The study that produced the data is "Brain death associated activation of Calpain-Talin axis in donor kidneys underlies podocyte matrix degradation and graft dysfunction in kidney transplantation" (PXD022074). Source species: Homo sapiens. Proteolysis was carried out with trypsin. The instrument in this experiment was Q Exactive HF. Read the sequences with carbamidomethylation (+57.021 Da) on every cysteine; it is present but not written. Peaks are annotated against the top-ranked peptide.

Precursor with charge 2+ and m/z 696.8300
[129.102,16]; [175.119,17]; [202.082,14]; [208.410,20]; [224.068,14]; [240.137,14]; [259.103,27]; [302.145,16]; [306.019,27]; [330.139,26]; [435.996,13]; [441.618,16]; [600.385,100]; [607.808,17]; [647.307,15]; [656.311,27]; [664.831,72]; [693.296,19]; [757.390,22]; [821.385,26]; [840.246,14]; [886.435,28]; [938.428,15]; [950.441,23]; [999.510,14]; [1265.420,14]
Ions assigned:
175.119  y1
693.296  y5
821.385  y6
950.441  y7
202.082  b2
259.103  b3
330.139  b4
757.390  y6-CH4SO
886.435  y7-CH4SO
302.145  a4
664.831  prec-CH4SO^2+
Top candidate: NSGALEKENQM(ox)R [secure]
PTMs: oxidation on M11
Elemental formula: C54H93N19O22S
Theoretical neutral mass: 1391.6463 Da
Precursor mass error: -0.6 ppm
Explained intensity: 46%
Bond coverage: 7 of 11
Protein's organism: Homo sapiens
Measured neutral mass: 1391.645 Da